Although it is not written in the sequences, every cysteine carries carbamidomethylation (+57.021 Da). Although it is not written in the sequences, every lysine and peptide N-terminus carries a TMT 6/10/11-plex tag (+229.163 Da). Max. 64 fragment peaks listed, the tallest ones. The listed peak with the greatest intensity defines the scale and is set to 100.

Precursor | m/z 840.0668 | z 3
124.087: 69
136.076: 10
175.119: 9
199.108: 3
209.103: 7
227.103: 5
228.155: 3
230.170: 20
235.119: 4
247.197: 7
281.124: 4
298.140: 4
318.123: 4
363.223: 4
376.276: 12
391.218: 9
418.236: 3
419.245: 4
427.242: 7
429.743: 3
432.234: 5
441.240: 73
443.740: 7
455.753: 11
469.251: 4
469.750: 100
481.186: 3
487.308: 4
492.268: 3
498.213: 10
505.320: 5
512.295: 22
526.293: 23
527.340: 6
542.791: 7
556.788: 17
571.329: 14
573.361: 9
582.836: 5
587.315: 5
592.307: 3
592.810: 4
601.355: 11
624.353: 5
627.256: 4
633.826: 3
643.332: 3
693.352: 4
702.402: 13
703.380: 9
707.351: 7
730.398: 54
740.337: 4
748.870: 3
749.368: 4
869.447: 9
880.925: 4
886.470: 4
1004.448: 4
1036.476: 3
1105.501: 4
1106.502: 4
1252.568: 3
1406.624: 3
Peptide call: W[Dioxidation]RPANPEATETYTLEYCR [high, 90%]
Modifications: dioxidation on W1 | Theoretical neutral mass: 2517.1797 Da | Explained intensity: 22% | Bond coverage: 10 of 17 | Protein's organism: Mus musculus | Measured neutral mass: 2517.179 Da | Order not shown by the fragments: W1-N5, T9-E10, Y12-T13, Y16-C17
Peak labels:
230.170: intact tag
556.788: b7++
136.076: Imm-Y
498.213: y3+
175.119: y1+
869.447: b5-NH3+
443.740: b5++
707.351: b10++
587.315: b2-NH3+
318.123: y2-NH3+
1106.502: y8+ iso1
592.810: b8++ iso1
880.925: b13-H2O++
1105.501: y8+
740.337: y5+
627.256: y4+
749.368: b11-NH3++
886.470: b5+
1004.448: y7+
592.307: b8++
633.826: b9-H2O++
492.268: b6++
481.186: y3-NH3+
1406.624: y11+
748.870: b11-H2O++

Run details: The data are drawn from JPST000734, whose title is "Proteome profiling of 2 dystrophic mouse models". Sampled organism(s): Mus musculus. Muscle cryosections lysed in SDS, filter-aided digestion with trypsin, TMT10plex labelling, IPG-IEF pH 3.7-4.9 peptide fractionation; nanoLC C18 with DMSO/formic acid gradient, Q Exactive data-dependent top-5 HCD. Experimental condition: strain: C57BL/6 background; material: tibialis anterior muscle; health: mixed: healthy and Duchenne muscular dystrophy models; multiplexed genotypes: wild type, mdx, mdx52 (3 mice each); fraction: IEF fraction 71. Digestion was done with trypsin. Setup: Q Exactive, HCD.